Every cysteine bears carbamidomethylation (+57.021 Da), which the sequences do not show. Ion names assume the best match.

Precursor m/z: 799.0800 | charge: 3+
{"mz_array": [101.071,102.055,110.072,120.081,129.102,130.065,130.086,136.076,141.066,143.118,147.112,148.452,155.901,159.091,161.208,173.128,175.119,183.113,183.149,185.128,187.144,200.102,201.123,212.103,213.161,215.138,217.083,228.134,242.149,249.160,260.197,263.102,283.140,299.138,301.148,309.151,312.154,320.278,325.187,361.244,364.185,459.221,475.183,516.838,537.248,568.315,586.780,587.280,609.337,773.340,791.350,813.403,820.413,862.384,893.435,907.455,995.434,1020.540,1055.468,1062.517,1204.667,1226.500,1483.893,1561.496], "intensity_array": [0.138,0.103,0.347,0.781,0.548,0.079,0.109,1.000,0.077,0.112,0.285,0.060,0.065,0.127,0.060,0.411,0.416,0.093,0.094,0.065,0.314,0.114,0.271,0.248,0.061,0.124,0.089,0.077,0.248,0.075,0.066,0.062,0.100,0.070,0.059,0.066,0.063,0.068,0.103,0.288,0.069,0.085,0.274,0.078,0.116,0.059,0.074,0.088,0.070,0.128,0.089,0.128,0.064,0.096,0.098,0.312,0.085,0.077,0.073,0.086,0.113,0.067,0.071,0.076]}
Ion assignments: y1 147.112, y2 260.197, y3 361.244, y7 820.413, y8 907.455, y9 1020.540, y11 1204.667, b7 791.350, b8 862.384, y1-H2O 129.102, y1-NH3 130.086, b2-H2O 212.103, b4-NH3 475.183, b5-H2O 587.280, b7-H2O 773.340, a1 101.071, int. AQT-H2O 283.140, int. AQT 301.148, immonium E 102.055, immonium F 120.081
Best match: QTFDLADAQTVLALSECAVTLK picked at isotope +1 - fairly confident, 90%
Elemental formula: C104H172N26O36S | Bond coverage: 9 of 21 | From protein: Exportin-T (XPOT, O43592) | Species: Homo sapiens | Measured neutral mass: 2394.218 Da (M+1 peak)

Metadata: The origin of the sample is Homo sapiens. Sample conditions: strain: ZR-75-1; material: cultured breast cancer cells; health: breast carcinoma cell line; method: label-free LC-MS/MS, Q Exactive. The enzyme used for digestion was trypsin. The method of fragmentation was HCD.